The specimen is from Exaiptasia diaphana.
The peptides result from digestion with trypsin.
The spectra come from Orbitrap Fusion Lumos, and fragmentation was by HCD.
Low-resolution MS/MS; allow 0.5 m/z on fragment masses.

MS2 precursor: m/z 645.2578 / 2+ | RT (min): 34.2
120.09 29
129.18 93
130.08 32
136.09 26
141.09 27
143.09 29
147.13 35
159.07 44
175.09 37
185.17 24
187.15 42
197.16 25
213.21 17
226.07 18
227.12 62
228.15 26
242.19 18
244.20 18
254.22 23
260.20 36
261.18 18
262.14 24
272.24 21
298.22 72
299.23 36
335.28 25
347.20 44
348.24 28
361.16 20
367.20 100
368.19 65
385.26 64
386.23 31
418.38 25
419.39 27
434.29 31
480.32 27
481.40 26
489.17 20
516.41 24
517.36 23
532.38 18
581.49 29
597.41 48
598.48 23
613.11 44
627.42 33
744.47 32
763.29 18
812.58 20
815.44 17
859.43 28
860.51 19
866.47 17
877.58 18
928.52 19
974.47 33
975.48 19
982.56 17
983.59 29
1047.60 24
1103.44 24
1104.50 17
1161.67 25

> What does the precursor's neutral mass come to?
1288.501 Da, which is the difference m/z − 1.00728 multiplied by 2.

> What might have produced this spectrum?
#1 GEEDDFYVC[Carbamidomethyl]R | very high

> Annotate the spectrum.
| m/z | ion |
|---|---|
| 120.09 | imm. F |
| 136.09 | imm. Y |
| 159.07 | a2 |
| 175.09 | y1 |
| 187.15 | b2 |
| 298.22 | b3-H2O |
| 335.28 | y2 |
| 434.29 | y3 |
| 597.41 | y4 |
| 598.48 | y4 M+1 |
| 744.47 | y5 |
| 859.43 | y6 |
| 860.51 | y6 M+1 |
| 974.47 | y7 |
| 975.48 | y7 M+1 |
| 1103.44 | y8 |
| 1104.50 | y8 M+1 |

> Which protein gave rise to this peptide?
Poly [ADP-ribose] polymerase (A0A913YTP7), residues 150 to 159.